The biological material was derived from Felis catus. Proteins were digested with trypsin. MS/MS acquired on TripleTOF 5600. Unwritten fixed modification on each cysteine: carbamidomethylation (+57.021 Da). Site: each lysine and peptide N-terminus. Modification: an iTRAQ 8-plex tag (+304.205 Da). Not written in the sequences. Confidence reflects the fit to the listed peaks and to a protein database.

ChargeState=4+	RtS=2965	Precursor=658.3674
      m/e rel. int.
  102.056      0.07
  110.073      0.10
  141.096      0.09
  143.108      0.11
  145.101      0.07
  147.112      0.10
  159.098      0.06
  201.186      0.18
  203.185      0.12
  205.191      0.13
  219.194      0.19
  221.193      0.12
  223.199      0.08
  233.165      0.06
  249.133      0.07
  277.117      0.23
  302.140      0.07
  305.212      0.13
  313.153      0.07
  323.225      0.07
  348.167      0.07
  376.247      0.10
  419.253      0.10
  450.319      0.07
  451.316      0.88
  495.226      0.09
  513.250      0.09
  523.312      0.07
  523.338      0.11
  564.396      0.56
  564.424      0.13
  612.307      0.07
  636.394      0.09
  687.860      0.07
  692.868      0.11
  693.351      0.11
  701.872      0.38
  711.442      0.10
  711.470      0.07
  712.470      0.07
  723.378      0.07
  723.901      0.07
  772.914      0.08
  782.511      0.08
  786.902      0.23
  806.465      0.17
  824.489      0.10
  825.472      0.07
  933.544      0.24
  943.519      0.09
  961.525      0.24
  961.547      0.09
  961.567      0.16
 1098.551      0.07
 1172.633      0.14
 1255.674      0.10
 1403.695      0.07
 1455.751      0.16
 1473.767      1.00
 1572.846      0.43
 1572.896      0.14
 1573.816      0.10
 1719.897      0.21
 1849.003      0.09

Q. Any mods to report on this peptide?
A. The answer is no.

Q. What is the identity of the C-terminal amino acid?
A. K = lysine.

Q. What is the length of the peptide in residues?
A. Length: 18 residues.

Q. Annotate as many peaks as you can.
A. 451.316 (y1), 564.396 (y2), 711.470 (y3), 782.511 (y4), 376.247 (b1), 523.312 (b2), 636.394 (b3), 824.489 (b5), 961.547 (b6), 1172.633 (b8), 701.872 (b10++), 1473.767 (b11), 1572.846 (b12), 1719.897 (b13), 806.465 (b5-H2O), 943.519 (b6-H2O), 1255.674 (b9-H2O), 692.868 (b10-H2O++), 693.351 (b10-NH3++), 1455.751 (b11-H2O), 933.544 (a6), 277.117 (int. FE), 313.153 (int. PNT), 495.226 (int. FEAF), 102.056 (E immonium), 110.073 (H immonium), 305.212 (whole tag)

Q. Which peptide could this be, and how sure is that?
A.
  AFLSTHPNTEAVFEAFLK (prob. 0.99)